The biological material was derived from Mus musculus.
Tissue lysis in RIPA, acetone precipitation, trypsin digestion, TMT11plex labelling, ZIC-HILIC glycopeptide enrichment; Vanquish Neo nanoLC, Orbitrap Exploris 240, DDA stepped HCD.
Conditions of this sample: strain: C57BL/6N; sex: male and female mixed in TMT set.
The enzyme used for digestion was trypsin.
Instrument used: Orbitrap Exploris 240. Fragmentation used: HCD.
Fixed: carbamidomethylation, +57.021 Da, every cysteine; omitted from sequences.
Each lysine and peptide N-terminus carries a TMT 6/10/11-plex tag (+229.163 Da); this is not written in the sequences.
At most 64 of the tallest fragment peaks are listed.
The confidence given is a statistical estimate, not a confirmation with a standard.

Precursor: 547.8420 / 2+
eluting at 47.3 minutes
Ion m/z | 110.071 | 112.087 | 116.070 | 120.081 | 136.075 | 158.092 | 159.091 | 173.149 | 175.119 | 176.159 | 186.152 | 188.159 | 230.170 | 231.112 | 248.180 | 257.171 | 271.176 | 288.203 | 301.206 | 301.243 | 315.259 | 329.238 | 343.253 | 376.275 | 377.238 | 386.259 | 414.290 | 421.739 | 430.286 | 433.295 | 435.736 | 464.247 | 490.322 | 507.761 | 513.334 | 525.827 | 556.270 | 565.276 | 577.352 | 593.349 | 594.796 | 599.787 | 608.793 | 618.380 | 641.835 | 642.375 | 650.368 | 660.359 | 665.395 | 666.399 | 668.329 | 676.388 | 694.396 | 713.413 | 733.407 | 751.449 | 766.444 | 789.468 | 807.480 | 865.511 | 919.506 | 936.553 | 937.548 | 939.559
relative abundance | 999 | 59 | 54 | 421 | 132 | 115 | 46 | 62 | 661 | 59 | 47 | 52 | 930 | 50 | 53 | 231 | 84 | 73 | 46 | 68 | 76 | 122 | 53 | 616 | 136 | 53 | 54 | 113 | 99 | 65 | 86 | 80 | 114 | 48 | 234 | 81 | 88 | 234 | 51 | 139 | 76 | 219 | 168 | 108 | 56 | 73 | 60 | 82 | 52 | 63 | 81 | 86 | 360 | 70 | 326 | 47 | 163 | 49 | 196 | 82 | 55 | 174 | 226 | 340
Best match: VTYTLLR, firm, 99%
Modified residues: only the fixed ones | Calculated mass: 1093.6698 Da | Intensity explained: 35% | Bond coverage: 6 of 6 | Source protein: Electrogenic sodium bicarbonate cotransporter 1 (Slc4a4, O88343) | Species: Mus musculus | Measured neutral mass: 1093.669 Da | Order taken from the database: none
Peak labels: y1 = 175.119; y2 = 288.203; y5 = 665.395; y6 = 766.444; b1 = 329.238; b2 = 430.286; b3 = 593.349; b4 = 694.396; b5 = 807.480; y1-NH3 = 158.092; y2-NH3 = 271.176; b4-H2O = 676.388; b5-H2O = 789.468; a1 = 301.243; a4 = 666.399; Imm-R-NH3 = 112.087; Imm-Y = 136.075; intact tag = 230.170
Looks chimeric with: FLQDHGSDSFLAEHK/4 at m/z 548.04, with y1 = 376.275; b2 = 490.322; y2 = 513.334; b3 = 618.380; y3 = 642.375; y4 = 713.413; b4 = 733.407